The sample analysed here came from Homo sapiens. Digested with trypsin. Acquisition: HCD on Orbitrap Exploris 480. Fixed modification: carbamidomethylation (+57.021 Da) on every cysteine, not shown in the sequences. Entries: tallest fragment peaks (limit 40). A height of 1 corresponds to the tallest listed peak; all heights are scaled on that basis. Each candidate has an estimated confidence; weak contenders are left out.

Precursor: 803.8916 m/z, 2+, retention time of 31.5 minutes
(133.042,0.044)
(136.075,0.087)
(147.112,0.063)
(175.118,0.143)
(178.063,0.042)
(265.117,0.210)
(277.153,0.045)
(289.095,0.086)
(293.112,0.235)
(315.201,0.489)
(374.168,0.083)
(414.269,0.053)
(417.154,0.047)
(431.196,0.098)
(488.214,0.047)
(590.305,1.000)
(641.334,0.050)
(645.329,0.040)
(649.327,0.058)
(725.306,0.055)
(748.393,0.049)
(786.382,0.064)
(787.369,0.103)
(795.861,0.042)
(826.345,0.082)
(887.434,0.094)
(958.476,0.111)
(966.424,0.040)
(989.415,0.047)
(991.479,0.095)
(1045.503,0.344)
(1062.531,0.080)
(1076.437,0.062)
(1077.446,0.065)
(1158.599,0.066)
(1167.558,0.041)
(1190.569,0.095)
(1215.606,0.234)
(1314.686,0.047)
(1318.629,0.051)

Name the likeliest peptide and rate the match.
EYVGLSANQCAVPAK (almost certain, 99%)

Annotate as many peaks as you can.
y3 = 315.201 | y10 = 1045.503 | b2 = 293.112 | y12 = 1215.606 | a2 = 265.117 | y9 = 958.476 | b4-H2O = 431.196 | y8 = 887.434 | imm(Y) = 136.075 | int(QC) = 289.095 | b3-H2O = 374.168 | y11 = 1158.599 | y1 = 147.112 | y4 = 414.269 | y13 = 1314.686 | imm(C(cam)) = 133.042 | y6 = 645.329

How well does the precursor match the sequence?
Computed m/z 803.8983, giving -8.4 ppm error.

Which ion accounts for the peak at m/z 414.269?
It is y4 at m/z 414.269: the last 4 residues (VPAK), charge 1+.